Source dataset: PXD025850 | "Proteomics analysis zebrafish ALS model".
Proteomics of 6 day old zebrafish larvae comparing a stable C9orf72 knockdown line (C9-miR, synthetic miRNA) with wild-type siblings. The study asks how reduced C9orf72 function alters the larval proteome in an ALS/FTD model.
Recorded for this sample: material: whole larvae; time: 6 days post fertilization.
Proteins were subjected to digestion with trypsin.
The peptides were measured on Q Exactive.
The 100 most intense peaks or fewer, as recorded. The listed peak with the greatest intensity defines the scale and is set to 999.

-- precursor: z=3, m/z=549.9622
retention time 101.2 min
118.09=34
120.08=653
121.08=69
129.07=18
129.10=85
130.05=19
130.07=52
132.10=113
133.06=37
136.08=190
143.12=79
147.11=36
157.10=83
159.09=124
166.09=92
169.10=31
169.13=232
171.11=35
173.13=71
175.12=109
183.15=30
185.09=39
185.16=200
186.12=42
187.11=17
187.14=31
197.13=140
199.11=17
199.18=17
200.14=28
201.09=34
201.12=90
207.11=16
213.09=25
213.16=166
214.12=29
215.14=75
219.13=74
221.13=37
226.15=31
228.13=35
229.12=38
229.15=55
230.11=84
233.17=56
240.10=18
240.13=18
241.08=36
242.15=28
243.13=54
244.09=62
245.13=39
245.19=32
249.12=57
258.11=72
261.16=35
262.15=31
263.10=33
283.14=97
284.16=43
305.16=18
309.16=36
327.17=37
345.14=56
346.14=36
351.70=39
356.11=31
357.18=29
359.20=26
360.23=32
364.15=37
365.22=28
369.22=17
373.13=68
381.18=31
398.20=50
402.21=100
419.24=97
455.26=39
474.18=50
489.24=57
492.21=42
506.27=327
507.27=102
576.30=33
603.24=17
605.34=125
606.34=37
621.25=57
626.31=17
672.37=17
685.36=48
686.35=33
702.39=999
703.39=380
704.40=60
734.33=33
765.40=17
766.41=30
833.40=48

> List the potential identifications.
VLFTDQEIPVSPFR - very strong, 99%

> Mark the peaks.
* 702.39 = y6
* 120.08 = immonium F
* 703.39 = y6 M+1
* 506.27 = y4
* 169.13 = int. PV-CO
* 185.16 = a2
* 213.16 = b2
* 197.13 = int. PV
* 605.34 = y5
* 175.12 = y1
* 507.27 = y4 M+1
* 402.21 = y3-NH3
* 419.24 = y3
* 230.11 = int. QE-CO
* 157.10 = int. SP-CO
* 215.14 = int. EI-CO
* 258.11 = int. QE
* 121.08 = immonium F M+1
* 373.13 = int. DQE
* 244.09 = int. DQ
* 704.40 = y6 M+2
* 489.24 = y4-NH3
* 249.12 = int. FT
* 233.17 = int. LF-CO
* 345.14 = int. TDQ
* 243.13 = int. EI
* 474.18 = int. TDQE
* 833.40 = b7
* 685.36 = y6-NH3
* 284.16 = int. PVS
* 492.21 = int. FTDQ
* 351.70 = y6²⁺
* 245.13 = y4-NH3²⁺
* 185.09 = int. SP
* 606.34 = y5 M+1
* 364.15 = int. FTD
* 221.13 = int. FT-CO
* 346.14 = int. FTD-H2O
* 261.16 = int. LF
* 576.30 = b5
* 686.35 = b6-H2O
* 360.23 = b3
* 169.10 = int. VS-H2O
* 240.10 = int. QE-H2O
* 305.16 = y2-NH3
* 187.11 = int. VS

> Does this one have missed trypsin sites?
No missed sites.